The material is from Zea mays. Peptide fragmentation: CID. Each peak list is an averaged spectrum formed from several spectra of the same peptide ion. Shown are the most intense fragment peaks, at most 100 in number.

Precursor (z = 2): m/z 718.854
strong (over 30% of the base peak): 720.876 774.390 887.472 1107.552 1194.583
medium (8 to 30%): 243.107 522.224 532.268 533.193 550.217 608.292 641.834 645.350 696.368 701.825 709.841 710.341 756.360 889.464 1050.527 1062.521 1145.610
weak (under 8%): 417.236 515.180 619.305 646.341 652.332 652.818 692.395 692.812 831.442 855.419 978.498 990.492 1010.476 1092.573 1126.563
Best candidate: NQSGYIEIDELR
Certainty: 0.99
Theoretical neutral mass: 1435.6943 Da; Explained intensity: 55%; Backbone bonds with an ion: 8 of 11; Residues whose order the peaks leave open: N1-Q2, E10-R12
Identified fragments: y(6) 774.390, y(10) 1194.583, y(7) 887.472, y(9) 1107.552, y(5) 645.350, y(4) 532.268, p-NH3(2+) 710.341, y(8) 1050.527, b(5) 550.217, b(5)-NH3 533.193, b(2) 243.107, a(5) 522.224, p-H2O(2+) 709.841, y(11)-H2O(2+) 652.818, y(3) 417.236